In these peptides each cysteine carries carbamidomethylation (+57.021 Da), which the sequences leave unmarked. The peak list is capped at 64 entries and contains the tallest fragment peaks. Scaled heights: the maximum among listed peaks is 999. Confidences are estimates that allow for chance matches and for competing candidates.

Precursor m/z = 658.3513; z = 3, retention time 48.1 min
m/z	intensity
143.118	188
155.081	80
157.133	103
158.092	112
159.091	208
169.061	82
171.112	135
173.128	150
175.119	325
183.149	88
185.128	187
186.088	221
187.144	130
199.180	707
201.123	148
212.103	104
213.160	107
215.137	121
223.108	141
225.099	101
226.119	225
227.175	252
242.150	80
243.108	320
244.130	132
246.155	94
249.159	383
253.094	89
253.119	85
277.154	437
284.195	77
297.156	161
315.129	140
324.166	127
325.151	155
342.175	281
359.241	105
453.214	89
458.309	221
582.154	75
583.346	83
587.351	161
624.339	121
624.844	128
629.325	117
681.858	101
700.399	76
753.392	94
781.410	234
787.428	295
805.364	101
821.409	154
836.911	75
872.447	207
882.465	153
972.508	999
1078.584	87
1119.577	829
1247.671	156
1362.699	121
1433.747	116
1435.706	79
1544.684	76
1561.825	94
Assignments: internal-LG-28 143.118; internal-IA-28 157.133; y1-17 158.092; internal-LG 171.112; y1 175.119; internal-IA 185.128; internal-GQ 186.088; a2 199.180; internal-VI 213.160; b2 227.175; internal-GQG 243.108; internal-DK 244.130; y2 246.155; b3 284.195; internal-GQE 315.129; y3 359.241; y4 458.309; y5 587.351; y11^2+ 624.339; y11^2+ isotope 624.844; y12^2+ 681.858; y15^2+ 781.410; y7 787.428; y16-17^2+ 836.911; y9 972.508; y10 1119.577; y11 1247.671; y12 1362.699; y13 1433.747
Leading candidate: LLGQGAADKFGQEAEVIAR
Estimated confidence: 0.99
Mods: none | Theoretical neutral mass: 1972.0378 Da | Mass error: -2.9 ppm | Cleavages seen: 14 of 18 | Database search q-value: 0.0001 | Protein: Protein FMP52, mitochondrial (MMYC01_206412, A0A175W0S2) | Precursor neutral mass: 1972.032 Da

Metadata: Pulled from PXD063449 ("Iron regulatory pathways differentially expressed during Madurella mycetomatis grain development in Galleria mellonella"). The sample derives from Madurella mycetomatis. Conditions of this sample: strain: MM55; material: mycelia; treatment: iron limitation; time: 7 days; medium: iron-deplete yeast nitrogen base with glucose and glutamine, pH 6.5; extract: SDS lysate, FASP tryptic digest. For digestion, trypsin was used. Fragmentation by HCD; spectra measured on Q Exactive.